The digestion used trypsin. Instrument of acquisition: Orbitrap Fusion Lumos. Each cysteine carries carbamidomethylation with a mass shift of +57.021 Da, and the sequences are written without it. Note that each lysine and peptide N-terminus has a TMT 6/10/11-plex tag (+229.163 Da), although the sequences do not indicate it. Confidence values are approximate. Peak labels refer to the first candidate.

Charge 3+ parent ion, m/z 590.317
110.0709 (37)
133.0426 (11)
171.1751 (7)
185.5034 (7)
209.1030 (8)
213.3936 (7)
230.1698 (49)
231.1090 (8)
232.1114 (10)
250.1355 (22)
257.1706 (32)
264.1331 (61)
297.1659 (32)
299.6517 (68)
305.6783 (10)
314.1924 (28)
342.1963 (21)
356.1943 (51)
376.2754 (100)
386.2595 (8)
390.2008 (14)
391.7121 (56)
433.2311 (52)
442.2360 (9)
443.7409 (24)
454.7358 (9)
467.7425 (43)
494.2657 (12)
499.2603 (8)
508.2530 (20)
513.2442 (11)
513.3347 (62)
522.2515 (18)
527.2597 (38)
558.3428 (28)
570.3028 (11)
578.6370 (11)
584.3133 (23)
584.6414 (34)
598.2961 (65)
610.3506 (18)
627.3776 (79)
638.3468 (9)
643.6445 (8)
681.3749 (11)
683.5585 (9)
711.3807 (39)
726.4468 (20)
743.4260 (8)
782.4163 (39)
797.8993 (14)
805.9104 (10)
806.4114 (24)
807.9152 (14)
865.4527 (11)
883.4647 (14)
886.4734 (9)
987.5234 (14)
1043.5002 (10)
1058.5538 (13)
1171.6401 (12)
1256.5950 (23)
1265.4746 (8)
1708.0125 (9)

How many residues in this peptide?
11 residues in total.

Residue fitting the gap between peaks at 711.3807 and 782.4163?
Here the gap is 71.0356, a match for alanine (A) with its residue mass of 71.0371.

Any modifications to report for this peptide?
None.

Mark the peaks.
ion	m/z
y1 +K	376.2754
y2 +H	513.3347
y2^2+	257.1706
y3 +N	627.3776
y3^2+	314.1924
y4 +V	726.4468
y5 +C	886.4734
y5^2+	443.7409
y6 +T	987.5234
y6^2+	494.2657
y7 +A	1058.5538
y8 +L	1171.6401
b1 +C	390.2008
b2 +H	527.2597
b2^2+	264.1331
b3 +A	598.2961
b3^2+	299.6517
b4 +L	711.3807
b4^2+	356.1943
b5 +A	782.4163
b5^2+	391.7121
b6 +T	883.4647
b6^2+	442.2360
b7 +C	1043.5002
b7^2+	522.2515
b9 +VN	1256.5950
y3-17	610.3506
y3-17^2+	305.6783
y10-18^2+	681.3749
b6-18	865.4527
b6-18^2+	433.2311
b7-18^2+	513.2442
a2	499.2603
a3	570.3028
p-18^3+	584.3133
p-17^3+	584.6414
int. HA	209.1030
immonium H	110.0709
immonium C(cam)	133.0426
cleaved tag	230.1698

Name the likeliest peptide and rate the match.
CHALATCVNHK
Chance of being right: 0.99